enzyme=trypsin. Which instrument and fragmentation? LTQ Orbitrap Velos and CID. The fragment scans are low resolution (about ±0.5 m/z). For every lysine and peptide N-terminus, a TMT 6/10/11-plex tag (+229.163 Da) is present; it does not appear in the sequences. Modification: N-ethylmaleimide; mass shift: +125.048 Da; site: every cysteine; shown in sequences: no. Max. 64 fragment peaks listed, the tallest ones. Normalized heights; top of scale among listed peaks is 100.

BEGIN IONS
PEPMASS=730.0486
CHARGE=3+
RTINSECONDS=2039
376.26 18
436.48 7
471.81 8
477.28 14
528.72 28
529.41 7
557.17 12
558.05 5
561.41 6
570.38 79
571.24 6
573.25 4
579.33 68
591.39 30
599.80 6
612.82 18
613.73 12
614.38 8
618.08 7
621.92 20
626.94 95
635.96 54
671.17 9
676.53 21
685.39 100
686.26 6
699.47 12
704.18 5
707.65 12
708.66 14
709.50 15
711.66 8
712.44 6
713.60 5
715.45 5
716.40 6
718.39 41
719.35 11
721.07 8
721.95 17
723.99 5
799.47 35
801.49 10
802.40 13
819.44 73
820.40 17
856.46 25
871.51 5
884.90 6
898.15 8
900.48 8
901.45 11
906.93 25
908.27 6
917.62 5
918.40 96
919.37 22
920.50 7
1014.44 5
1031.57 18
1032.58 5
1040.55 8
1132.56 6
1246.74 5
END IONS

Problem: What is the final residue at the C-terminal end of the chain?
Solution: Lysine (K).

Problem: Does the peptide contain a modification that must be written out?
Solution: Modifications to report: none.

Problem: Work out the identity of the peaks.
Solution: y1 (376.26); y2 (477.28); y3 (591.39); y4 (819.44); y5 (918.40); y6 (1031.57); y7 (1132.56); y8 (1246.74); b4 (699.47); b6 (871.51); b7(2+) (471.81); b8(2+) (528.72); b9(2+) (579.33); b10(2+) (635.96); b11(2+) (685.39); b12(2+) (799.47); b13(2+) (856.46); y3-18 (573.25); y4-18 (801.49); y4-17 (802.40); y5-18 (900.48); y5-17 (901.45); b9-18(2+) (570.38); b10-18(2+) (626.94); b11-18(2+) (676.53); b14(2+) or y14(2+) (906.93); y4 iso1 (820.40); y5 iso1 (919.37); y6 iso1 (1032.58)

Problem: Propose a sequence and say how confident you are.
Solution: {"FNAHGDANTIVCNTK": "99%"}

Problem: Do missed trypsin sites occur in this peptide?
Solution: The peptide contains none.

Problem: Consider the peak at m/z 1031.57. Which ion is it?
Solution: The signal at m/z 1031.57 is annotated y6: the last 6 residues (IVCNTK), charge 1+.

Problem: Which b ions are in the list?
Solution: b4, b6, b7, b8, b9, b10, b11, b12 and b13.

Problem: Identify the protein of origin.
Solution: Galectin-1 (Lgals1, P16045), residues 50 to 64.